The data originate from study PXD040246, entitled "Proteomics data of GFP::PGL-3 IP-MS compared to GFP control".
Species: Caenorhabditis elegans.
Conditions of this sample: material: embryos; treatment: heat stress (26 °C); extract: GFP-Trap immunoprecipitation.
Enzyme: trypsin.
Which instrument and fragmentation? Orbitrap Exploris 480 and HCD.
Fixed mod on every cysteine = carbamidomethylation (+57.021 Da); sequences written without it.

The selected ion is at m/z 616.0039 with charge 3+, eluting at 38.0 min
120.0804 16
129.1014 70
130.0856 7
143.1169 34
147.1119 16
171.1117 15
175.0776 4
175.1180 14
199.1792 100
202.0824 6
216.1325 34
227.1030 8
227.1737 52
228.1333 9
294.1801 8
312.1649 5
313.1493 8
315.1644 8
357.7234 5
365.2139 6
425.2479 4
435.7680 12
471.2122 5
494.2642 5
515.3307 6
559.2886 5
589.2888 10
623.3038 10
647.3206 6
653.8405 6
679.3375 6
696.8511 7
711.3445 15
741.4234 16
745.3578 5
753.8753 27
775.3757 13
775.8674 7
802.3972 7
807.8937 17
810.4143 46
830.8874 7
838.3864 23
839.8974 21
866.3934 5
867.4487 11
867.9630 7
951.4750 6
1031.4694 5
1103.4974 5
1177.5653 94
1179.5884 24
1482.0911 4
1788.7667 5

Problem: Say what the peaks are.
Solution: 120.0804 (immonium F); 129.1014 (y1-H2O); 130.0856 (y1-NH3); 147.1119 (y1); 199.1792 (a2); 202.0824 (int. NS); 216.1325 (int. SK); 227.1030 (int. PE); 227.1737 (b2); 228.1333 (int. LN); 294.1801 (y2); 315.1644 (int. LNS); 365.2139 (y3); 494.2642 (y4); 589.2888 (y10²⁺); 623.3038 (y5); 696.8511 (y12²⁺); 745.3578 (y13-NH3²⁺); 753.8753 (y13²⁺); 810.4143 (y14²⁺); 838.3864 (y7); 951.4750 (y8); 1177.5653 (y10)

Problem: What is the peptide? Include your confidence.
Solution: LLLNSKPEISQEEAFK
ID confidence: high
Close rivals: none close

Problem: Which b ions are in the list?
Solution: b2.

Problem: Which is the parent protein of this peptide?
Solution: 3-beta hydroxysteroid dehydrogenase/isomerase domain-containing protein (C32D5.12, Q09491), residues 321 to 336.

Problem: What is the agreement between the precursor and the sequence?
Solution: +0.8 ppm, based on a calculated m/z of 616.0034.

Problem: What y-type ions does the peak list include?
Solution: y1, y2, y3, y4, y5, y7, y8, y10, y12, y13 and y14.